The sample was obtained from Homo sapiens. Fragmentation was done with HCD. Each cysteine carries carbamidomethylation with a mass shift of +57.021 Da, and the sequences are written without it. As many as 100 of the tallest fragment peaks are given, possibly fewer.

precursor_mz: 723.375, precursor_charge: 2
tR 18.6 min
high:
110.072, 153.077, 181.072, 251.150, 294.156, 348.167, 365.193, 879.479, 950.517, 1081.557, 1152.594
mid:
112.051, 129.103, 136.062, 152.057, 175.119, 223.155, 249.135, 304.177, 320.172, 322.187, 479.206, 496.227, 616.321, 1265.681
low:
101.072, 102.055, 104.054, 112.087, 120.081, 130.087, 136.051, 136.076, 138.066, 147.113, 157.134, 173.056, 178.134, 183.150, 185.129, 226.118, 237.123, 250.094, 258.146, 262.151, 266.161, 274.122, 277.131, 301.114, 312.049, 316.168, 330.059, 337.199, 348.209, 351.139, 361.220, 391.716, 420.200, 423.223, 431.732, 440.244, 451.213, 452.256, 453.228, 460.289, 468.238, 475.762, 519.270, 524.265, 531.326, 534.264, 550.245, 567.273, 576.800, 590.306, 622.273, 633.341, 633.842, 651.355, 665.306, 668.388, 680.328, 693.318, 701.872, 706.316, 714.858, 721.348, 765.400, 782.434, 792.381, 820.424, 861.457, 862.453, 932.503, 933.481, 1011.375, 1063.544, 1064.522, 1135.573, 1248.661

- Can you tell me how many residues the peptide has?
  13 residues long.

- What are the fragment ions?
  y(1) +R 175.119
y(2) +S 262.151
y(3) +V 361.220
y(4) +V 460.289
y(5) +A 531.326
y(6) +H 668.388
y(7) +N 782.434
y(7)^2 391.716
y(8) +P 879.479
y(8)^2 440.244
y(9) +A 950.517
y(9)^2 475.762
y(10) +M 1081.557
y(11) +A 1152.594
y(11)^2 576.800
y(12) +L 1265.681
y(12)^2 633.341
b(1) +(+43.01)-H 181.072
b(2) +L 294.156
b(3) +A 365.193
b(5) +MA 567.273
y(6)-17 651.355
y(7)-17 765.400
y(8)-17 862.453
y(8)-17^2 431.732
y(9)-18 932.503
y(10)-18 1063.544
y(10)-17 1064.522
y(11)-17 1135.573
y(12)-17 1248.661
b(10)-18^2 534.264
a(1) 153.077
a(2) 266.161
a(3) 337.199
p-17^2 714.858
LA-28 internal 157.134
LA internal 185.129
AMA internal 274.122
LAM internal 316.168
APNH internal 420.200
PNHAV internal 519.270
Imm-M 104.054
Imm-H 110.072
Imm-R-17 112.087
y(12)^2 iso1 633.842

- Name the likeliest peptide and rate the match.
  (+43.01)-HLAMAPNHAVVSR - 99%

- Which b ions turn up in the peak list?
  b1, b2, b3 and b5.